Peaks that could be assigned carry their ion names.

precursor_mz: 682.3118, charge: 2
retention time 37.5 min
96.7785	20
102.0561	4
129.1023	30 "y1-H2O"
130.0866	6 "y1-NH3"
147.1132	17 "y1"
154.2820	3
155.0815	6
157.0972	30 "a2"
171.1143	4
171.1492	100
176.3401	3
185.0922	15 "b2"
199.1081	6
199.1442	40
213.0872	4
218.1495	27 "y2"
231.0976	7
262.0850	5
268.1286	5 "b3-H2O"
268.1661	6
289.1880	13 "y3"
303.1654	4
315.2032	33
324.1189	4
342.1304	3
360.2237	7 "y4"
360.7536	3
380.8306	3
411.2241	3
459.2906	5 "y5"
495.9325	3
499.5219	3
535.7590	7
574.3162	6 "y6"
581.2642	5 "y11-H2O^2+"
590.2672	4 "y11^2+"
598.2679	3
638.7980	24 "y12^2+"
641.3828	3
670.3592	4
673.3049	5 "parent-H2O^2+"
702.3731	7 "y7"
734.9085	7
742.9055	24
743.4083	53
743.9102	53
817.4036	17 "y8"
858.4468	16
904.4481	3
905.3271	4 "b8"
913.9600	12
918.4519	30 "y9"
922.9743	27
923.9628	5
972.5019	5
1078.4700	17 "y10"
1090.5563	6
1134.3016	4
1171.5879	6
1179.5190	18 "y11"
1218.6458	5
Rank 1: SPTC[+57.0215]TDQDVAAAK, probability 99%
Modified residues: carbamidomethylation on C4 | Molecular formula: C54H90N16O23S | Matched intensity: 36% | Protein: Manganese-dependent inorganic pyrophosphatase (ppaC, P37487) | Residues: 155-167 | Taxon: Bacillus subtilis | Order not fixed by the main ion series: none

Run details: The study's record names Escherichia coli and Bacillus subtilis subsp. subtilis 6051-HGW. Cell pellets lysed in SDS/DTT buffer at 95 °C, FASP tryptic digestion; 400-800 ng peptides on C18 precolumn and 50 cm PepMap C18 column, 140 min gradient, Q Exactive Plus, MS1 resolution 70,000, data-dependent MS/MS. Conditions of this sample: strain: ATCC 6051; material: cells; medium: Bacillus minimal medium with glucose; treatment: glucose-2-13C labeling; dose: 0% 13C2 glucose (natural abundance). Protein cleavage by trypsin. Which instrument and fragmentation? Q Exactive Plus and HCD.